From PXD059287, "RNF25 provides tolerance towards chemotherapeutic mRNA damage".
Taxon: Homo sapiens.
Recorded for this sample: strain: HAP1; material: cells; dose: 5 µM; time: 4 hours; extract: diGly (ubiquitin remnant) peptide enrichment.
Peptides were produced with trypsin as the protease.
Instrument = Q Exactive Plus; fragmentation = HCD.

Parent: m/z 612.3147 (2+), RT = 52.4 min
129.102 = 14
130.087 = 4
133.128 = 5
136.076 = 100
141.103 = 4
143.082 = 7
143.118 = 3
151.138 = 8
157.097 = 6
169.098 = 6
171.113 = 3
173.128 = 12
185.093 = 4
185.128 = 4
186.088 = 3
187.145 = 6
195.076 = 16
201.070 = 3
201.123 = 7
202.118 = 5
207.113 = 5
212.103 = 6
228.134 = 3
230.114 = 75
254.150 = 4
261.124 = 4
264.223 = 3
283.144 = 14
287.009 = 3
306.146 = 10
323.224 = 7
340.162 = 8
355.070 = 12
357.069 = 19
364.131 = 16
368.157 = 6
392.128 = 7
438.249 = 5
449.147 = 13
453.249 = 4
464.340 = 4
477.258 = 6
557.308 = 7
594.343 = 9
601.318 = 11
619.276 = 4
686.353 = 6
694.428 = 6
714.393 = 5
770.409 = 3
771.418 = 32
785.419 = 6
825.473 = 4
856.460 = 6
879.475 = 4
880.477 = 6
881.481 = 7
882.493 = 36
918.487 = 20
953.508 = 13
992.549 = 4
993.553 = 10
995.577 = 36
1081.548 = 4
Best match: AAYFGIYDTAK(+4.03)
Probability: 0.99
Modifications: a SILAC label on K11
Chemical formula: C58H78[2H]4N12O17
Bond coverage: 8 of 10
Protein match: ADP/ATP translocase 2 (SLC25A5, P05141)
Protein positions: 189-199
Protein's organism: Homo sapiens
Measured neutral mass: 1222.615 Da
Labelled peaks:
129.102 = 14 = unknown
130.087 = 4 = unknown
133.128 = 5 = y1-H2O
136.076 = 100 = imm(Y)
141.103 = 4 = unknown
143.082 = 7 = b2
143.118 = 3 = unknown
151.138 = 8 = y1
157.097 = 6 = unknown
169.098 = 6 = unknown
171.113 = 3 = unknown
173.128 = 12 = unknown
185.093 = 4 = unknown
185.128 = 4 = unknown
186.088 = 3 = unknown
187.145 = 6 = unknown
195.076 = 16 = unknown
201.070 = 3 = unknown
201.123 = 7 = unknown
202.118 = 5 = unknown
207.113 = 5 = unknown
212.103 = 6 = unknown
228.134 = 3 = unknown
230.114 = 75 = unknown
254.150 = 4 = unknown
261.124 = 4 = unknown
264.223 = 3 = unknown
283.144 = 14 = unknown
287.009 = 3 = unknown
306.146 = 10 = b3
323.224 = 7 = y3
340.162 = 8 = unknown
355.070 = 12 = unknown
357.069 = 19 = unknown
364.131 = 16 = unknown
368.157 = 6 = unknown
392.128 = 7 = unknown
438.249 = 5 = y4
449.147 = 13 = unknown
453.249 = 4 = unknown
464.340 = 4 = unknown
477.258 = 6 = unknown
557.308 = 7 = unknown
594.343 = 9 = unknown
601.318 = 11 = y5
619.276 = 4 = unknown
686.353 = 6 = unknown
694.428 = 6 = unknown
714.393 = 5 = y6
770.409 = 3 = unknown
771.418 = 32 = y7
785.419 = 6 = unknown
825.473 = 4 = unknown
856.460 = 6 = unknown
879.475 = 4 = unknown
880.477 = 6 = unknown
881.481 = 7 = unknown
882.493 = 36 = unknown
918.487 = 20 = y8
953.508 = 13 = unknown
992.549 = 4 = unknown
993.553 = 10 = unknown
995.577 = 36 = unknown
1081.548 = 4 = y9